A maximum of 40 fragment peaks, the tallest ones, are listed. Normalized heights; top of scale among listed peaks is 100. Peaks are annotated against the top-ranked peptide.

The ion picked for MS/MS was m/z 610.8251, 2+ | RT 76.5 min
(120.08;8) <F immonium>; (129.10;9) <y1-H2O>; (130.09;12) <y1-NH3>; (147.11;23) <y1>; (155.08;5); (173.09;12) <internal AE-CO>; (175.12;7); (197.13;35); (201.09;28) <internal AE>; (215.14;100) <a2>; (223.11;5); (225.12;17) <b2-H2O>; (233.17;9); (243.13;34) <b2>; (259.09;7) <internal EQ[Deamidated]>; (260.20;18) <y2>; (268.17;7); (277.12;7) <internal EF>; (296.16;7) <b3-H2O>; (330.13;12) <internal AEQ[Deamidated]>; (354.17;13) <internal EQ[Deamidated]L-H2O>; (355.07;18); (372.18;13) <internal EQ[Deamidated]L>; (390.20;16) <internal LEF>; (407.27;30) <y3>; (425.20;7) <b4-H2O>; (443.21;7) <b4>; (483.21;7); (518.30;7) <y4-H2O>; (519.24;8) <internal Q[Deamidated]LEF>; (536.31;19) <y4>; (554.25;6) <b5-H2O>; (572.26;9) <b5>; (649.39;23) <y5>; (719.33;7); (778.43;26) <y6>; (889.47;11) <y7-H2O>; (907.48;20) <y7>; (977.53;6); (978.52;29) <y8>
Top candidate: ELAEQ[Deamidated]LEFIK
ID confidence: very high, 99%
Mods: deamidation on Q5; Formula: C56H89N11O19; Explained intensity: 84%; Source protein: Laminin subunit beta-1 (LAMB1, P07942); Position in protein: 1301-1310; Neutral mass: 1219.636 Da

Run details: Origin (species): Homo sapiens. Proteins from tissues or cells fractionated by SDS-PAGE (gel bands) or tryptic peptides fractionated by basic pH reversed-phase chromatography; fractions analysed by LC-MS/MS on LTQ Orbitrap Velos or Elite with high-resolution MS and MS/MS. Conditions of this sample: clinical group: histologically normal; time: fetal; material: placenta; extract: basic reversed-phase peptide fractionation; method: basic reversed-phase fractionation, LTQ Orbitrap Elite; fraction: 04. The proteins had been digested by trypsin. Fragment ions were generated by HCD.